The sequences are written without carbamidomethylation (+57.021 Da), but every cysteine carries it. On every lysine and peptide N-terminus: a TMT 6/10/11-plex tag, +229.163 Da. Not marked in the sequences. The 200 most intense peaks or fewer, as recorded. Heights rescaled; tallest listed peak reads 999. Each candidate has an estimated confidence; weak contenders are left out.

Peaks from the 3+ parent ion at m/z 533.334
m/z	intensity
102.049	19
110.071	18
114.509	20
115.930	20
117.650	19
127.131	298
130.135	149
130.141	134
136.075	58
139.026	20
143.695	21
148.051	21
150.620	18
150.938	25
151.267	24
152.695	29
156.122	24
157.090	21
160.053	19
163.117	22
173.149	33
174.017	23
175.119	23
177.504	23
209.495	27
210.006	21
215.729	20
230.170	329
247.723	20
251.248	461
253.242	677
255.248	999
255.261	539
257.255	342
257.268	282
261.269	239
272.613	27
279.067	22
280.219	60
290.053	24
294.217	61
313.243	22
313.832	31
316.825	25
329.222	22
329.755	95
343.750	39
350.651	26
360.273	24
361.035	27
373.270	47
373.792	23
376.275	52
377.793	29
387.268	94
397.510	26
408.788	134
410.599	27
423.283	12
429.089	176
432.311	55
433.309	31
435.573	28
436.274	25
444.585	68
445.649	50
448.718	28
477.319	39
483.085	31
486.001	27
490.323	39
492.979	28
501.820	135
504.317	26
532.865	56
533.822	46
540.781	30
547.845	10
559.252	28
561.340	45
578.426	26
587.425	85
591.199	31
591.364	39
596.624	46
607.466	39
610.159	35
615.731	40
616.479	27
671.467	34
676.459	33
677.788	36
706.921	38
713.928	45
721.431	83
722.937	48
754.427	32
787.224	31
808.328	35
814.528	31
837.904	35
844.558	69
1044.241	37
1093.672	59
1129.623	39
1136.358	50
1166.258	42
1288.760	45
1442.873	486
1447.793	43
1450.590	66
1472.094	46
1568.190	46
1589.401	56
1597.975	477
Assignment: KVSAYNTK [probable, 90%]
PTMs: only the fixed ones
Formula: C64[13C]12H127N14[15N]3O19
Theoretical neutral mass: 1596.9808 Da
Share of listed intensity explained: 22%
Neutral mass: 1596.980 Da
Residues whose order the peaks leave open: none
Peak annotations:
127.131: tag reporter
130.135: tag reporter
130.141: tag reporter
136.075: imm. Y
230.170: whole tag
294.217: b1^2
343.750: b2^2
376.275: y1
387.268: b3^2
477.319: y2
504.317: b5^2
561.340: b6^2
587.425: b1
591.364: y3
754.427: y4
844.558: b4
1597.975: parent

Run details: Sample source (organism): Cyprinodon variegatus. The study asks how the synthetic estrogen ethinyl estradiol changes the liver proteome of adult male sheepshead minnow. Fish were exposed to 100 ng/L ethinyl estradiol or a DMSO solvent control for 7 days. Five pools per treatment, each of three fish, were labelled in one TMT10-plex set and split into 8 fractions. Enzymatic digestion was performed using trypsin. For these measurements the instrument was LTQ Orbitrap Elite.